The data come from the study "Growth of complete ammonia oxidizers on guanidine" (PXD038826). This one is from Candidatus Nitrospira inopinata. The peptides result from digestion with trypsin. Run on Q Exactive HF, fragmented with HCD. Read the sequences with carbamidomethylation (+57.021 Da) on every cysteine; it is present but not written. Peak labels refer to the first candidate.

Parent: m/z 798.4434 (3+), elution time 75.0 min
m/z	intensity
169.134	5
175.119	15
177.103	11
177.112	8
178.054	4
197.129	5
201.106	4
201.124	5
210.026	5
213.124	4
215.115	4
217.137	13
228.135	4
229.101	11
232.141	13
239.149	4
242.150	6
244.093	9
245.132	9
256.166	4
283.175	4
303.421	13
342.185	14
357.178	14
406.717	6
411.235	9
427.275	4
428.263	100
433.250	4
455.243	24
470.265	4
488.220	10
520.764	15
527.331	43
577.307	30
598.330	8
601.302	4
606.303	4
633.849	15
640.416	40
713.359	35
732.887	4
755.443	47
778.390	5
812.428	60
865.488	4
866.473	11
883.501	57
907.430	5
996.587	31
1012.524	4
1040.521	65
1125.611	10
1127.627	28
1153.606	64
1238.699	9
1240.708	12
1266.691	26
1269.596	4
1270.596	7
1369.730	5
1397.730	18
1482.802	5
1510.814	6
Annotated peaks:
y1: 175.12
y2: 232.14
y4: 428.26
y5: 527.33
y6: 640.42
y7: 755.44
y8: 883.50
y9: 996.59
y10: 1127.63
y11: 1240.71
b5: 598.33
b6: 713.36
b7: 812.43
b7^2: 406.72
b8^2: 455.24
b9: 1040.52
b9^2: 520.76
b10: 1153.61
b10^2: 577.31
b11: 1266.69
b11^2: 633.85
b12: 1397.73
b13: 1510.81
y2-NH3: 215.12
y4-NH3: 411.24
y8-H2O: 865.49
y8-NH3: 866.47
y8-H2O^2: 433.25
a9: 1012.52
a10: 1125.61
a11: 1238.70
a12: 1369.73
int(VP-CO): 169.13
int(VP): 197.13
int(PM-CO): 201.11
int(ML-CO): 217.14
int(LN): 228.14
int(PM): 229.10
int(LQ): 242.15
int(QD): 244.09
int(ML): 245.13
int(PML): 342.19
int(LQD): 357.18
int(LQDI): 470.27
int(MLQD): 488.22
Putative peptide: RLNVDDVPMLIMLQDIVPVGR
Estimated probability: 99%
Modifications: none; Monoisotopic mass: 2392.2971 Da; Explained intensity: 90%; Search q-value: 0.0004; Observed mass: 2392.308 Da